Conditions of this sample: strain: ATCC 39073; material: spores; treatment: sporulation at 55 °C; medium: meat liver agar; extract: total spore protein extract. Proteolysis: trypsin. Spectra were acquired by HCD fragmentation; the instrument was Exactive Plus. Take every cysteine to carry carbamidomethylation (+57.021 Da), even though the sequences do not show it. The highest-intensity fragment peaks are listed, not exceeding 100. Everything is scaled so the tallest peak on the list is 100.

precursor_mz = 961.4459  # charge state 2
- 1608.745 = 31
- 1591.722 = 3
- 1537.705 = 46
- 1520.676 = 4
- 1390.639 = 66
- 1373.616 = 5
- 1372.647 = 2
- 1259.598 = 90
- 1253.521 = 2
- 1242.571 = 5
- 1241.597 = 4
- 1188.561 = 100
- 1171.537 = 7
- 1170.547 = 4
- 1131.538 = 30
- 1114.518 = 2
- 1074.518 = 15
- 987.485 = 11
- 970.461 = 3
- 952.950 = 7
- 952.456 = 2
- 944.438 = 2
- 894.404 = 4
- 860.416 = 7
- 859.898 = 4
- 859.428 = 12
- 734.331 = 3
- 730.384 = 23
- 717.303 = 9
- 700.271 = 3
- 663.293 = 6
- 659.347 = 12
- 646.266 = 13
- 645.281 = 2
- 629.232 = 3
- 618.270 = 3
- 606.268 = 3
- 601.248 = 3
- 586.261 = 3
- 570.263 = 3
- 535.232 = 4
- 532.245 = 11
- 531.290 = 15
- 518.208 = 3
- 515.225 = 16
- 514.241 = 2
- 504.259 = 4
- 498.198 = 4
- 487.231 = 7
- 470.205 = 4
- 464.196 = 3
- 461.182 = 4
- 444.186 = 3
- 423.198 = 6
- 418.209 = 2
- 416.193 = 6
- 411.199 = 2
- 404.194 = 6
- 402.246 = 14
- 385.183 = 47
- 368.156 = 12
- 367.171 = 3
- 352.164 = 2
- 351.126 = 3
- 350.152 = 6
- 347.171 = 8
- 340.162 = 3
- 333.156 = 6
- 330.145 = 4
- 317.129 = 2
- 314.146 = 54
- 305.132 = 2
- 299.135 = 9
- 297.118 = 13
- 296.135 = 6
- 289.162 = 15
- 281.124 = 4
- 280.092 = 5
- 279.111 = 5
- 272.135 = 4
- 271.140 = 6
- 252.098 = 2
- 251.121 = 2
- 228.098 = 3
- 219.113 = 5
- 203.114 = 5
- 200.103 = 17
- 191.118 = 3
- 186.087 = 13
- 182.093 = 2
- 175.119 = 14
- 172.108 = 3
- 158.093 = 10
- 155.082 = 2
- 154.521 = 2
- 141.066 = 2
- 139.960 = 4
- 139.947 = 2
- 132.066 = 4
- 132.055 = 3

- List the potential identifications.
  NAQAFMAGGSQEAQELNR
Estimated confidence: secure, 99%
Alternatives: n/a

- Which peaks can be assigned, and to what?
  158.093: a2
172.108: AQ-CO internal
175.119: y1
186.087: b2
191.118: AF-CO internal
200.103: AQ internal
219.113: AF internal
271.140: AQA internal
272.135: y2-NH3
289.162: y2
296.135: b3-H2O
297.118: b3-NH3
314.146: b3
317.129: MAGG internal
347.171: QAF internal
350.152: AFM internal
367.171: b4-H2O
368.156: b4-NH3
385.183: b4
402.246: y3
418.209: AQAF internal
514.241: b5-H2O
515.225: b5-NH3
531.290: y4
645.281: b6-H2O
646.266: b6-NH3
659.347: y5
663.293: b6
717.303: b7-NH3
730.384: y6
734.331: b7
859.428: y7
859.898: y16-H2O++
970.461: y8-NH3
987.485: y8
1074.518: y9
1114.518: y10-NH3
1131.538: y10
1170.547: y11-H2O
1171.537: y11-NH3
1188.561: y11
1241.597: y12-H2O
1242.571: y12-NH3
1259.598: y12
1390.639: y13
1520.676: y14-NH3
1537.705: y14
1591.722: y15-NH3
1608.745: y15

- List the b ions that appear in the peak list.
  b2, b3, b4, b6 and b7.

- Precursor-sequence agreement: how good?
  The error is +1.3 ppm relative to the theoretical m/z of 961.4447.

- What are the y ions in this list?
  y1, y2, y3, y4, y5, y6, y7, y8, y9, y10, y11, y12, y13, y14 and y15.

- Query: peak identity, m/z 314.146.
  The ion b3 gives the peak at m/z 314.146; it corresponds to the first 3 residues (NAQ), charge 1+.